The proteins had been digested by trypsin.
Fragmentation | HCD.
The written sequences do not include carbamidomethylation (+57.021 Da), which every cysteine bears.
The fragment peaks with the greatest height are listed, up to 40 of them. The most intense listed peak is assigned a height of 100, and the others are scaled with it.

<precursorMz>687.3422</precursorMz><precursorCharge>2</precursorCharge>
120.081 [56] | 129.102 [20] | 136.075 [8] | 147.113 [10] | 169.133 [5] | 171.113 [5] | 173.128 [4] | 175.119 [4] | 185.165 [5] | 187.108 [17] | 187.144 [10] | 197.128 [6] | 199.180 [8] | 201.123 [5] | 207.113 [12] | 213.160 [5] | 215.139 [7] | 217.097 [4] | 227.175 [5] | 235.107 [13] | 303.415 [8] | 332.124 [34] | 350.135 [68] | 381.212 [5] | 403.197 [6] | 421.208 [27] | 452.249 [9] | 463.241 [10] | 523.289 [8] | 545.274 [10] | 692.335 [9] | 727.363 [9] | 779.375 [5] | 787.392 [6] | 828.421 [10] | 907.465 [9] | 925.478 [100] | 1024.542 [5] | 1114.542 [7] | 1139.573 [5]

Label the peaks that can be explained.
imm. F at 120.081; y1-H2O at 129.102; y1 at 147.113; int. VP-CO at 169.133; int. VP at 197.128; a2 at 207.113; b2-H2O at 217.097; b2 at 235.107; b3-H2O at 332.124; b3 at 350.135; y3 at 381.212; int. PTGF at 403.197; y4 at 452.249; y9++ at 463.241; y5 at 523.289; int. PTGFAA at 545.274; y8 at 828.421; y9-H2O at 907.465; y9 at 925.478; y10 at 1024.542; y11 at 1139.573

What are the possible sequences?
FSDVPTGFAAFSK
Probability correct: 0.99

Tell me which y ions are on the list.
y1, y3, y4, y5, y8, y9, y10 and y11.

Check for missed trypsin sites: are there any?
Zero missed sites.